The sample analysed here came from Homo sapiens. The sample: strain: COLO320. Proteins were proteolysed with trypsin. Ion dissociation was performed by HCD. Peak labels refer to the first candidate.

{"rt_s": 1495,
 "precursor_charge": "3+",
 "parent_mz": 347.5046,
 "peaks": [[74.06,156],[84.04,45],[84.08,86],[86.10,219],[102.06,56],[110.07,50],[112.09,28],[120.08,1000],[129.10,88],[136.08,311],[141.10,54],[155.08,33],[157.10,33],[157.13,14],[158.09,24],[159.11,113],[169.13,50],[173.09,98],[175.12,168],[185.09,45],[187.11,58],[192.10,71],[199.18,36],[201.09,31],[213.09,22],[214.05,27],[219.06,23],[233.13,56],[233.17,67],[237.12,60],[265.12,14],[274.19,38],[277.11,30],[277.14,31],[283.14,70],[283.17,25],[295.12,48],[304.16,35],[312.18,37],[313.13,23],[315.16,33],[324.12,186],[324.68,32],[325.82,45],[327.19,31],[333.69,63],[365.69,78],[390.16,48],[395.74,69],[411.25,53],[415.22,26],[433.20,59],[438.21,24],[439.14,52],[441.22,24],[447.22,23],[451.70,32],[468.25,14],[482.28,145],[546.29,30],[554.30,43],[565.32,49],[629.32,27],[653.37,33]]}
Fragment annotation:
175.12: y1+ +R
274.19: y2+ +V
411.25: y3+ +H
482.28: y4+ +A
629.32: y5+ +M[Oxidation]
315.16: y5++
365.69: y6++ +T
447.22: y7++ +Y
158.09: y1-NH3+
233.13: y4-NH3++
565.32: y5-CH4SO+
333.69: y6-CH4SO++
415.22: y7-CH4SO++
438.21: y7-H2O++
237.12: int(YT-CO)
265.12: int(YT)
74.06: imm(T)
110.07: imm(H)
112.09: imm(R-NH3)
120.08: imm(F)
136.08: imm(Y)
Ranking: {"FYTM[Oxidation]AHVR": "secure"}
Elemental formula: C47H69N13O12S; Share of listed intensity explained: 52%; Cleavages seen: 7 of 7; Order taken from the database: none